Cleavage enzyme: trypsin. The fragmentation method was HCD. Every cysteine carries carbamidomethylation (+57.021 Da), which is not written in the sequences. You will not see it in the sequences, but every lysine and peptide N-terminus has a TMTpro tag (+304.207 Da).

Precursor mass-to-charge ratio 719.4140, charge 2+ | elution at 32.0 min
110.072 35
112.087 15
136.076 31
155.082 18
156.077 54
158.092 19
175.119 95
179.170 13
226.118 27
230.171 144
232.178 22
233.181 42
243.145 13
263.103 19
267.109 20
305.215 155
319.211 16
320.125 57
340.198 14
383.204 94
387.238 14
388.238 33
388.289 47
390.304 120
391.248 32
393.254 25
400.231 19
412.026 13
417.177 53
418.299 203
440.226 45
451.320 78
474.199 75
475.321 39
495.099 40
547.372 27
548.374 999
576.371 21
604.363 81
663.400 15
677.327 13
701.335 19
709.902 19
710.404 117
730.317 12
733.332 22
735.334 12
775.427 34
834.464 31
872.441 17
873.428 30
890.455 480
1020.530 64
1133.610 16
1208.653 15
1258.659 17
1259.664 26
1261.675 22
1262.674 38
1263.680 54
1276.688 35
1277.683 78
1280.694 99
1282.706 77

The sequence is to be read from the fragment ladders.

The precursor sits at m/z 719.4140 with charge 2+, so the neutral mass is 1436.813 Da.

Reading from the C-terminal end, the y series starts at water plus a proton (19.018):
y1 451.320: +432.302 = K(+304.21)
y2 548.374: +97.054 = P
y3 663.400: +115.026 = D
y5 834.464: +171.064 = a gap consistent with G + N
y 1020.530: +186.066 = a gap consistent with W, or A + D, or E + G
From the end of the y ladder to the whole peptide (MH+): 417.29 = L/I with the terminal +304.21

In the b series, reading runs from the N-terminus and begins at a proton (1.007):
b1 418.299: +417.292 = L/I with the terminal +304.21
b2 475.321: +57.022 = G
b3 604.363: +129.042 = E
b5 775.427: +171.064 = a gap consistent with G + N
b6 890.455: +115.028 = D
Between the last b ion and the whole peptide (MH+ - H2O): 529.36 = a gap consistent with K(+304.21) + P

Sequence with mass gaps: LGE<gap 171.064>DPK. L = Leu or Ile.

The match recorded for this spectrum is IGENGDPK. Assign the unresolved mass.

- NG: calculated 171.064, observed 171.064
Calculated mass 1436.812 Da; observed 1436.813 Da.

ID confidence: almost certain, 99%
Labelled peaks: 305.215 = whole tag, 390.304 = a1, 418.299 = b1, 451.320 = y1, 475.321 = b2, 548.374 = y2, 576.371 = a3, 604.363 = b3, 663.400 = y3, 710.404 = p-18(2+), 775.427 = b5, 834.464 = y5, 872.441 = b6-18, 873.428 = b6-17, 890.455 = b6, 1020.530 = y7